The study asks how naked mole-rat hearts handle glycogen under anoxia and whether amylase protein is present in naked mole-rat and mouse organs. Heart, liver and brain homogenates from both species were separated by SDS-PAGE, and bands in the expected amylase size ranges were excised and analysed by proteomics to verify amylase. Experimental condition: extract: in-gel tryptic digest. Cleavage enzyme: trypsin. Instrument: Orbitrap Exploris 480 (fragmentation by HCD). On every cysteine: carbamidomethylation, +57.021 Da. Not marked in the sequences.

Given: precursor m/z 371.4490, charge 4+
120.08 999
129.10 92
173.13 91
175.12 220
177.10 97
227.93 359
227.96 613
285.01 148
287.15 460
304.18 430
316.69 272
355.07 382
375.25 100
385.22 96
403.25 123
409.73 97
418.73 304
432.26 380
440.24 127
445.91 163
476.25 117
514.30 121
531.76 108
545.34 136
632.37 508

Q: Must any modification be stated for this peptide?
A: No, none.

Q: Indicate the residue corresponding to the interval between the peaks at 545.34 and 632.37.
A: Here the gap is 87.03, a match for serine (S) with its residue mass of 87.03.

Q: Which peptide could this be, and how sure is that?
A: FRVEDGFSLKER
Estimated confidence: 99%
Alternatives: n/a

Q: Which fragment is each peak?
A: 120.08 -> immonium F; 175.12 -> y1; 287.15 -> b2-NH3; 304.18 -> b2; 316.69 -> y5++; 375.25 -> a3; 403.25 -> b3; 409.73 -> y7-H2O++; 418.73 -> y7++; 432.26 -> y3; 445.91 -> y11+++; 476.25 -> y8++; 531.76 -> y9-H2O++; 545.34 -> y4; 632.37 -> y5

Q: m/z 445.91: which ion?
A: m/z 445.91 is y11+++: the last 11 residues (RVEDGFSLKER), charge 3+.

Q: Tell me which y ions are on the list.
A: y1, y3, y4, y5, y7, y8 and y11.

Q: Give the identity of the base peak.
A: m/z 120.08: immonium F, the immonium ion of phenylalanine.

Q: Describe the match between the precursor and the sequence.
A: +2.8 ppm, based on a calculated m/z of 371.4479.